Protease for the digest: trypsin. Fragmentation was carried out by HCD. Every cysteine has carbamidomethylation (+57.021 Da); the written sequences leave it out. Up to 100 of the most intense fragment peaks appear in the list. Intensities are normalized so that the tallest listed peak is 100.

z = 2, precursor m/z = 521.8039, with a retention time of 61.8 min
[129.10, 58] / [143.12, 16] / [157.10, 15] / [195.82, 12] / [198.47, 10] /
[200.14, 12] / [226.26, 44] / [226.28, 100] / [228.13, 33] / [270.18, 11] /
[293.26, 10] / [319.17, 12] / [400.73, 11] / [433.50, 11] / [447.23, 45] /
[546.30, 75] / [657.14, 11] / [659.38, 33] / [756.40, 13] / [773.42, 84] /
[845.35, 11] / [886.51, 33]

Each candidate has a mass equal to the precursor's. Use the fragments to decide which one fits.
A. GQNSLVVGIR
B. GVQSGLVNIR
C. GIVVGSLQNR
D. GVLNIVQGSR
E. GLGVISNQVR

Option D. Compare the matched b and y ions: 0 for A, 2 for B, 2 for C, 8 for D and 1 for E.

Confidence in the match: confident, 99%
Marked peaks: 129.10 a2 | 157.10 b2 | 200.14 LN-CO internal | 228.13 LN internal | 270.18 b3 | 319.17 y3 | 447.23 y4 | 546.30 y5 | 659.38 y6 | 756.40 y7-NH3 | 773.42 y7 | 886.51 y8